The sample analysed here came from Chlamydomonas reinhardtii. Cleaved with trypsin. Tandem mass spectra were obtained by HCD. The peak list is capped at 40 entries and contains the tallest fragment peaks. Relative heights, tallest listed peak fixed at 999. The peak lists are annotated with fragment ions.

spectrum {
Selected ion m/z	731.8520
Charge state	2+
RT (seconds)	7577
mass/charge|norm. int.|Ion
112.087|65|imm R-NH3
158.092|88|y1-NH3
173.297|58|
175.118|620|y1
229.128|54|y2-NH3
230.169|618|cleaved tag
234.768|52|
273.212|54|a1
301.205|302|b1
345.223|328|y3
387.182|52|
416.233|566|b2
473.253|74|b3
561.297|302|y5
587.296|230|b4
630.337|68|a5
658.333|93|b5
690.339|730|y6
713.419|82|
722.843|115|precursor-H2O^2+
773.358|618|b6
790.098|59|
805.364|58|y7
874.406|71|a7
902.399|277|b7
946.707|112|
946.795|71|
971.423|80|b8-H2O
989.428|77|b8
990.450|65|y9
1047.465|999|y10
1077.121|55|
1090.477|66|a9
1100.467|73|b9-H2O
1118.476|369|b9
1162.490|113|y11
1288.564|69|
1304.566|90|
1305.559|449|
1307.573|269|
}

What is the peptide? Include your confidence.
[TMT6plex]-ADGNADESEVAR (confident, 99%)

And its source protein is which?
Dynein regulatory complex subunit 7 (CHLRE_14g612700v5, A0A2K3CXC4), residues 1015 to 1026.

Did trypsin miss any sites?
Zero missed sites.

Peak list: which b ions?
b1, b2, b3, b4, b5, b6, b7, b8 and b9.

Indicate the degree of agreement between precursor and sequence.
Calculated m/z: 731.8522; error: -0.3 ppm.